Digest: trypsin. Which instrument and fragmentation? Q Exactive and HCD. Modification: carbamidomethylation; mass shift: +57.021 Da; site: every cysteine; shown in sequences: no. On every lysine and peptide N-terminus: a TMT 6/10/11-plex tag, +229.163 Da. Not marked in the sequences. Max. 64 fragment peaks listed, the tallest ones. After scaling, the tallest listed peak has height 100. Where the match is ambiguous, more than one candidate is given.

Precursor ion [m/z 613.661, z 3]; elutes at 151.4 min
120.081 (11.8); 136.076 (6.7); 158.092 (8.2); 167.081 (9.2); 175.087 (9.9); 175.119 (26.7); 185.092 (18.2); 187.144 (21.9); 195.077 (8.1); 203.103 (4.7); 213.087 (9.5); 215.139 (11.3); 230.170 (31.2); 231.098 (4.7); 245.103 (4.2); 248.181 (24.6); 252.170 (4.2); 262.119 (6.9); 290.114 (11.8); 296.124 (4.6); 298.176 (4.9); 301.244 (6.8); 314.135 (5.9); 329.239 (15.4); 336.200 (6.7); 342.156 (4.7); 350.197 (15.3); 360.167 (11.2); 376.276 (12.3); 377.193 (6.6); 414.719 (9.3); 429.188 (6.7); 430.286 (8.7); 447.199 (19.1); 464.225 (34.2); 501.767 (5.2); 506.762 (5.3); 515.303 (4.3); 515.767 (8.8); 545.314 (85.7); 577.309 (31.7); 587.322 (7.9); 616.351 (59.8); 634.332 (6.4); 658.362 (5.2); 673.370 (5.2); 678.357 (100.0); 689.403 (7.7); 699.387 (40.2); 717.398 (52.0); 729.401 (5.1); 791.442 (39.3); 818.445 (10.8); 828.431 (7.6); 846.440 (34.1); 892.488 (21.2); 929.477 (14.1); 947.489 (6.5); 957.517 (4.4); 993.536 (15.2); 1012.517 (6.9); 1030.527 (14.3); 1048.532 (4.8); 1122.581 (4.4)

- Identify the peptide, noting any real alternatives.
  {"VTDATETTITISW(ox)R": "probable, 90%"}

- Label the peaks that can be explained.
  158.092 (y1-NH3) | 175.119 (y1) | 185.092 (internal TT-H2O) | 187.144 (internal TI-CO) | 203.103 (internal TT) | 213.087 (internal TE-H2O) | 215.139 (internal TI) | 230.170 (cleaved tag) | 231.098 (internal TE) | 262.119 (internal SW(ox)-CO) | 290.114 (internal SW(ox)) | 301.244 (a1) | 329.239 (b1) | 360.167 (y2-NH3) | 377.193 (y2) | 430.286 (b2) | 447.199 (y3-NH3) | 464.225 (y3) | 545.314 (b3) | 577.309 (y4) | 616.351 (b4) | 678.357 (y5) | 689.403 (a5) | 699.387 (b5-H2O) | 717.398 (b5) | 791.442 (y6) | 818.445 (a6) | 828.431 (b6-H2O) | 846.440 (b6) | 892.488 (y7) | 929.477 (b7-H2O) | 947.489 (b7) | 993.536 (y8) | 1030.527 (b8-H2O) | 1048.532 (b8) | 1122.581 (y9)

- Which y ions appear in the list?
  y1, y2, y3, y4, y5, y6, y7, y8 and y9.

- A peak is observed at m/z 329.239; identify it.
  The peak at m/z 329.239 comes from b1, that is, the first residue (V), charge 1+.

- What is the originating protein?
  Fibronectin (FN1, P02751), residues 1913 to 1926.